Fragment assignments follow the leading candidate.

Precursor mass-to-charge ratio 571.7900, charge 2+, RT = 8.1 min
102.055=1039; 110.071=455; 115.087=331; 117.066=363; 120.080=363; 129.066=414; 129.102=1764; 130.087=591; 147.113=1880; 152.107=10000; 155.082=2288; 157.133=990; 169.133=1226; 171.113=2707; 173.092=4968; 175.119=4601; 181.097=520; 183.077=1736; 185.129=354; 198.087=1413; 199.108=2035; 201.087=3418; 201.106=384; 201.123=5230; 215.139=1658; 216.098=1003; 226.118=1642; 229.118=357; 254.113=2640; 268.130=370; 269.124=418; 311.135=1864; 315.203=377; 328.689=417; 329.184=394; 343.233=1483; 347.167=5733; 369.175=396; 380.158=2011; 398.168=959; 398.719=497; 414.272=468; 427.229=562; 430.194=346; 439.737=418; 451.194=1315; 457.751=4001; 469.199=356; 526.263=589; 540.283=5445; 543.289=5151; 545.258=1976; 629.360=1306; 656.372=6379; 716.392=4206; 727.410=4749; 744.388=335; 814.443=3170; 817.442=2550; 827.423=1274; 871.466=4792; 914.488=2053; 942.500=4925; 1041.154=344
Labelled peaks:
y1: 175.119
y3: 347.167
y4: 543.289
y5: 656.372
y5^2+: 328.689
y6: 727.410
y7: 814.443
y8: 871.466
y9: 942.500
b2: 201.087
b9^2+: 427.229
y4-17: 526.263
b2-18: 183.077
b3-18: 254.113
b4-18: 311.135
b5-18: 398.168
a1: 102.055
a2: 173.092
internal AG: 129.066
internal AL-28: 157.133
internal AL: 185.129
internal AGS-18: 198.087
internal AGS: 216.098
internal GSAL: 329.184
internal K(+68.03)GD: 369.175
Match: EAAGSALK(+68.03)GDR
ID confidence: 0.90
Mass error: -6.4 ppm | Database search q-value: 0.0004 | Protein: Delta-aminolevulinic acid dehydratase (hemB, P0ACB2) | Location: 206-216 | Species: Escherichia coli | Stretches of unproven order: E1-A2

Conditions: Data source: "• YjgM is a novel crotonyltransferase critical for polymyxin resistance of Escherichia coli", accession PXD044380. Source organism: Escherichia coli. Sample conditions: material: whole-cell protein; genotype: wild type; extract: crotonyl-lysine peptide enrichment. Proteins were subjected to digestion with trypsin. The peptide ions were fragmented by HCD; the mass spectrometer was Q Exactive.